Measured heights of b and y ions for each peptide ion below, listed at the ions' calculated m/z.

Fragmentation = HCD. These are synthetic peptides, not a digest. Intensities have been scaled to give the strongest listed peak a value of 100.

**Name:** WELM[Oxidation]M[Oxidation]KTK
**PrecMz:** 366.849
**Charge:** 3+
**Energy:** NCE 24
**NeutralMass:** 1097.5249
    456.730 (100) = y7++
    392.209 (73) = y6++
    147.113 (30) = y1
    248.160 (30) = y2
    335.667 (20) = y5++
    523.291 (20) = y4
    670.326 (20) = y5
    376.255 (14) = y3
    316.129 (11) = b2
    262.149 (5) = y4++
    429.213 (2) = b3
$$$$

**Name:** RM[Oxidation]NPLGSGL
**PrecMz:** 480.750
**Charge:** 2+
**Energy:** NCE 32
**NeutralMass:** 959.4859
    418.187 (100) = b3
    189.123 (69) = y2
    628.324 (55) = b5
    132.102 (48) = y1
    685.345 (32) = b6
    829.398 (30) = b8
    772.377 (26) = b7
    276.155 (12) = y3
    258.123 (9) = b4++
    333.177 (6) = y4
    543.314 (6) = y6
    314.665 (5) = b5++
    304.144 (4) = b2
    515.240 (4) = b4
    343.176 (3) = b6++
    657.357 (3) = y7
    386.692 (2) = b7++
    415.203 (1) = b8++
$$$$

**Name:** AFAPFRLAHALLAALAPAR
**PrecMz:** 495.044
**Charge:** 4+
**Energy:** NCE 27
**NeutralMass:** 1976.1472
    725.919 (100) = b14++
    690.401 (93) = b13++
    343.209 (86) = y3
    654.882 (47) = b12++
    598.340 (44) = b11++
    414.246 (43) = y4
    541.798 (25) = b10++
    172.108 (23) = y3++
    527.330 (16) = y5
    782.462 (12) = b15++
    175.119 (10) = y1
    506.280 (7) = b9++
    669.404 (7) = y7
    207.627 (6) = y4++
    246.156 (6) = y2
    219.113 (5) = b2
    264.169 (2) = y5++
    290.150 (2) = b3
    399.229 (2) = b11+++
    563.342 (2) = y16+++
    587.021 (2) = y17+++
    874.493 (2) = b8
    1011.552 (2) = b9
$$$$

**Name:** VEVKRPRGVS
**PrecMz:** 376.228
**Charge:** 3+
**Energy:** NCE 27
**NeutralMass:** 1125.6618
    514.304 (100) = y9++
    449.783 (56) = y8++
    229.118 (5) = b2
    400.248 (5) = y7++
    106.050 (1) = y1
    461.783 (1) = b8++
$$$$

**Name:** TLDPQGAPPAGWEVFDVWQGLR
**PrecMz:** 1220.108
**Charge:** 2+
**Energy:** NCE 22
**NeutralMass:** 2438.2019
    683.336 (100) = b7
    878.944 (65) = y15++
    1055.529 (62) = y19++
    1756.881 (62) = y15
    1113.042 (13) = y20++
    659.362 (12) = y5
    345.224 (7) = y3
    1491.738 (7) = y12
    175.119 (5) = y1
    473.283 (5) = y4
    555.277 (5) = b5
    780.389 (5) = b8
    948.479 (5) = b10
    1020.526 (5) = y8
    612.299 (4) = b6
    758.431 (4) = y6
    1119.595 (4) = y9
    1248.637 (4) = y10
    873.458 (3) = y7
    1191.579 (3) = b12
    1419.690 (3) = b14
    1659.828 (3) = y14
    1780.854 (3) = b17
    1884.939 (3) = y17
    1320.622 (2) = b13
    1434.716 (2) = y11
    1566.759 (2) = b15
    1827.918 (2) = y16
$$$$

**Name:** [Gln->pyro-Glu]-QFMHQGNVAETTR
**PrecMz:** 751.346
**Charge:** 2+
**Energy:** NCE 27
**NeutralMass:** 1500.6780
    847.427 (100) = y8
    975.485 (78) = y9
    556.776 (77) = y10++
    527.207 (54) = b4
    655.266 (52) = b5
    577.294 (24) = y5
    377.214 (18) = y3
    622.296 (18) = y11++
    925.398 (14) = b8
    790.405 (12) = y7
    506.257 (11) = y4
    1125.478 (11) = b10
    175.119 (10) = y1
    676.362 (10) = y6
    826.330 (10) = b7
    712.287 (8) = b6
    996.436 (8) = b9
    1112.544 (7) = y10
    276.167 (5) = y2
    488.246 (2) = y9++
$$$$

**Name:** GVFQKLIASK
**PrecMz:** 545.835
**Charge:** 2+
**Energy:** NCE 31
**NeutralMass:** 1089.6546
    467.790 (100) = y8++
    934.572 (36) = y8
    659.445 (35) = y6
    787.504 (28) = y7
    305.182 (27) = y3
    234.145 (26) = y2
    531.350 (20) = y5
    147.113 (17) = y1
    157.097 (15) = b2
    418.266 (13) = y4
    517.324 (12) = y9++
    673.403 (12) = b6
    786.487 (11) = b7
    304.166 (10) = b3
    857.524 (9) = b8
    394.255 (5) = y7++
    432.224 (5) = b4
    944.556 (4) = b9
    560.319 (3) = b5
$$$$

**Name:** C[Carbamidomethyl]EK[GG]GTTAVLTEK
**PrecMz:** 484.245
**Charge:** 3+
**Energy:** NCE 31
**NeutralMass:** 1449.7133
    490.287 (100) = y4
    589.356 (83) = y5
    377.203 (61) = y3
    660.393 (56) = y6
    761.440 (24) = y7
    147.113 (23) = y1
    276.155 (19) = y2
    862.372 (14) = b7
    290.081 (12) = b2
    532.218 (9) = b3
    690.288 (9) = b5
    295.181 (7) = y5++
    589.240 (6) = b4
    345.647 (5) = b5++
    245.647 (4) = y4++
    431.690 (4) = b7++
    791.335 (4) = b6
    381.224 (3) = y7++
    919.509 (3) = y9
    961.441 (3) = b8
    266.613 (2) = b3++
    396.171 (2) = b6++
    581.327 (2) = y10++
$$$$